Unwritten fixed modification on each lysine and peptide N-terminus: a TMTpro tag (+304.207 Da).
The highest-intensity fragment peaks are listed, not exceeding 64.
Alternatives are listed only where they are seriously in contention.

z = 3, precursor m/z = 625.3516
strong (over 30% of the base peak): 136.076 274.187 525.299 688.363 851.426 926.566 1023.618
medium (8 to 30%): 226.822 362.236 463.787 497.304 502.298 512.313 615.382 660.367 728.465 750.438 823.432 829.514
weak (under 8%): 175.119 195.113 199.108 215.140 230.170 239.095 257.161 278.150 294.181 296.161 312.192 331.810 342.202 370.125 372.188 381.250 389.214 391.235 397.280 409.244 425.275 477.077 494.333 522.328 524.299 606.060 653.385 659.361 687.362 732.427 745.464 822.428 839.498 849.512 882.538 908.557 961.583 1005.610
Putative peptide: GYYYPPTLLLDVR
Probability correct: 0.99
Modifications: only the fixed ones; Calculated mass: 1873.0310 Da; Error: +1.0 ppm; Intensity explained: 89%; Bond coverage: 12 of 12; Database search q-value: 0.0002; Observed mass: 1873.033 Da
Assignments: 136.076: imm Y, 175.119: y1, 195.113: y3++, 199.108: int. PT, 215.140: int. TL, 257.161: y2-NH3, 274.187: y2, 278.150: int. PPT-H2O, 294.181: int. PTL-H2O, 296.161: int. PPT, 312.192: int. PTL, 342.202: int. LLD, 362.236: b1, 372.188: y3-NH3, 389.214: y3, 409.244: int. PPTL, 425.275: int. PTLL, 463.787: y8++, 497.304: a2, 502.298: y4, 512.313: y9++, 522.328: int. PPTLL, 525.299: b2, 615.382: y5, 653.385: int. PTLLLD, 660.367: a3, 688.363: b3, 728.465: y6, 823.432: a4, 829.514: y7, 851.426: b4, 908.557: y8-H2O, 926.566: y8, 1005.610: y9-H2O, 1023.618: y9

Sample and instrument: Protease: trypsin. Acquired on Orbitrap Fusion Lumos.